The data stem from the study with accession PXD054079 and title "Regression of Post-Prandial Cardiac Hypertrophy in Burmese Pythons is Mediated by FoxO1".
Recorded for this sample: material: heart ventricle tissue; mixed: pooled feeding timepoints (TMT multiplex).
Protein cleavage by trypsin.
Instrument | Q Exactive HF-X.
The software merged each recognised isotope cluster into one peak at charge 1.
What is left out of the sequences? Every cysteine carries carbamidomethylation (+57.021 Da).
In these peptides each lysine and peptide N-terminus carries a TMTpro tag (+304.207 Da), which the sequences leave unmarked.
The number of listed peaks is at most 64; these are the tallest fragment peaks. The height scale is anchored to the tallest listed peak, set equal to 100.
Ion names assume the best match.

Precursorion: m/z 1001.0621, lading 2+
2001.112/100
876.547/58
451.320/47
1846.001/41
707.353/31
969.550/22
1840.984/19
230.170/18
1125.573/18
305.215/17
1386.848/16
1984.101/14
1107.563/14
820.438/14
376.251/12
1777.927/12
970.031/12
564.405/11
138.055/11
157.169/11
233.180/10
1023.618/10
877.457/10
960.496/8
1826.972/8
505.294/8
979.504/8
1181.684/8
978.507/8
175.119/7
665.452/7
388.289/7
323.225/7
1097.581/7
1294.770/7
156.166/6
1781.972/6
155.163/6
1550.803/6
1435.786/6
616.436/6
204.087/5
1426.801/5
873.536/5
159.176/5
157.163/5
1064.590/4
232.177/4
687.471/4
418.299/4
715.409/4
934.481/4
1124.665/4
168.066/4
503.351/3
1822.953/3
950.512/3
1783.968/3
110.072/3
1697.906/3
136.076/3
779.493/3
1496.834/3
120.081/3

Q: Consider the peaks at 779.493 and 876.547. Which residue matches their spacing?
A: The step is 97.054; proline (P) has residue mass 97.053 and matches it.

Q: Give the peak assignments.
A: prec (2001.112) | y5 (876.547) | y1 (451.320) | b4 (707.353) | b8 (1125.573) | cleaved tag (305.215) | b8-H2O (1107.563) | b5 (820.438) | b1 (376.251) | y2 (564.405) | y6 (1023.618) | b6 (877.457) | b7-H2O (960.496) | b2 (505.294) | b7 isotope (979.504) | y8 (1181.684) | b7 (978.507) | y3 (665.452) | a8 (1097.581) | y9 (1294.770) | b12 (1550.803) | y7 (1124.665) | a7 (950.512) | y4 (779.493) | y11 (1496.834) | imm(F) (120.081)

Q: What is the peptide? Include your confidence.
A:
  AESDLGTFPNTLK (confidence 99%)

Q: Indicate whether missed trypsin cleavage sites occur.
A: No missed sites.

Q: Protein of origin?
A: Biogenesis of lysosome-related organelles complex 1 subunit 4 (BLOC1S4, A0A9F2NQL0), residues 162 to 174.

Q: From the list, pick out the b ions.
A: b1, b2, b4, b5, b6, b7, b8 and b12.